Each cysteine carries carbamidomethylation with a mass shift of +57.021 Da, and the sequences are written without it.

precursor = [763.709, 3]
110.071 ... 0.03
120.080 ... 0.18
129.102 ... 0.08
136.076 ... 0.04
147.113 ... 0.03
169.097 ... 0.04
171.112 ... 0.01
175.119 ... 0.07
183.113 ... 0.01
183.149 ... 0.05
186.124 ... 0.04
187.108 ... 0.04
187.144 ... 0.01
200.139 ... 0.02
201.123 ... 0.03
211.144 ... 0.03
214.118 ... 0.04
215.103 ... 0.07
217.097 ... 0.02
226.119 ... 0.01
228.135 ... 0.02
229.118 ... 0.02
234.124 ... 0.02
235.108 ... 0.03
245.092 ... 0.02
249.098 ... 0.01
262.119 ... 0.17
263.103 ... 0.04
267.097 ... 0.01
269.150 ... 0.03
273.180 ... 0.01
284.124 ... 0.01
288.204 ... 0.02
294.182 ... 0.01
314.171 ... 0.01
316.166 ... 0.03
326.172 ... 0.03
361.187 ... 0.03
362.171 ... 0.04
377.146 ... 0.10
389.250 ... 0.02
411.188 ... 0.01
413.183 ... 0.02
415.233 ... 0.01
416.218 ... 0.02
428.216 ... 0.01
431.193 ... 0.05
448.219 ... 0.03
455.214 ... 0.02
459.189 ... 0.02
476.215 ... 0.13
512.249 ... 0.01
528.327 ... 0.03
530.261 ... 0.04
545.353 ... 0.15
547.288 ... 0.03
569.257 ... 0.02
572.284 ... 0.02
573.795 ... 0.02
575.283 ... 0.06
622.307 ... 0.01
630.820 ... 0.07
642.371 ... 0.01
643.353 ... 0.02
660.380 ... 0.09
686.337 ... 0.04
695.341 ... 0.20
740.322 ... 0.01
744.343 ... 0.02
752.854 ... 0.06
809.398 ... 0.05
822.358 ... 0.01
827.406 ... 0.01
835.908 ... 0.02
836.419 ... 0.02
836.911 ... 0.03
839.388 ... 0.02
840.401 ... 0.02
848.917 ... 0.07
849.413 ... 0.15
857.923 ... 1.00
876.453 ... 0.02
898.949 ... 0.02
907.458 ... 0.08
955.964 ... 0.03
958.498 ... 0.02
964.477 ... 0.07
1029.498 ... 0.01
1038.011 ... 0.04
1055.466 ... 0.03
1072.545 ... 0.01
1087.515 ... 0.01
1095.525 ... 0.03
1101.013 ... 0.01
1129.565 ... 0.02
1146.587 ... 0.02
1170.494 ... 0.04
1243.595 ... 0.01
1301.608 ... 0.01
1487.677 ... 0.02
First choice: VDFNVPLDENGNVTDDTRIR (99%)
Mods: none; Chemical formula: C96H153N29O36; Calculated mass: 2288.1033 Da; Bond coverage: 15 of 19; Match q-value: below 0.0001; Order not shown by the fragments: G11-V13, T14-D15, T17-R18
Ion assignments: [(857.92, "y15++"), (695.34, "y12++"), (120.08, "immonium F"), (262.12, "internal FN"), (849.41, "y15-NH3++"), (545.35, "y4+"), (476.22, "b4+"), (377.15, "internal DFN"), (660.38, "y5+"), (907.46, "y16++"), (175.12, "y1+"), (848.92, "y15-H2O++"), (215.10, "b2+"), (964.48, "y17++"), (630.82, "y11++"), (575.28, "b5+"), (752.85, "y13++"), (183.15, "internal PL-CO"), (809.40, "y14++"), (686.34, "y12-H2O++"), (187.11, "a2+"), (1038.01, "y18++"), (186.12, "internal NV-CO"), (263.10, "internal DF"), (362.17, "b3+"), (214.12, "internal NV"), (547.29, "a5+"), (326.17, "internal PLD"), (235.11, "internal DF-CO"), (361.19, "internal FNV"), (1095.53, "y19++"), (448.22, "a4+"), (955.96, "y17-NH3++"), (528.33, "y4-NH3+"), (201.12, "internal VT"), (211.14, "internal PL"), (459.19, "b4-NH3+"), (958.50, "y8-NH3+"), (234.12, "internal FN-CO"), (288.20, "y2+"), (455.21, "internal PLDE"), (643.35, "y5-NH3+"), (744.34, "y13-NH3++"), (898.95, "y16-NH3++"), (1129.57, "y10-NH3+"), (1146.59, "y10+"), (1487.68, "y13-NH3+"), (569.26, "internal PLDEN"), (229.12, "internal LD"), (876.45, "y7+"), (573.80, "y10++"), (183.11, "internal VT-H2O"), (1243.60, "y11-NH3+"), (622.31, "y11-NH3++"), (642.37, "y5-H2O+"), (1029.50, "b9+"), (1072.55, "y9-NH3+"), (273.18, "y4++")]

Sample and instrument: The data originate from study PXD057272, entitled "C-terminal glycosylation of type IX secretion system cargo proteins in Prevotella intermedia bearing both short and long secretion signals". Sample from Prevotella intermedia ATCC 25611 = DSM 20706. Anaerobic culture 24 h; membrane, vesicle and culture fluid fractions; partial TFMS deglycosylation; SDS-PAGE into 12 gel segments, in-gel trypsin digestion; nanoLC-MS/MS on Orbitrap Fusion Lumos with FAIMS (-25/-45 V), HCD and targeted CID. Sample conditions: strain: ATCC 25611; medium: brain-heart infusion and tryptic soy broth with hemin, vitamin K and cysteine; time: 24 h growth. Proteins were cut into peptides with trypsin. The mass spectrometer used for acquisition was Orbitrap Fusion Lumos.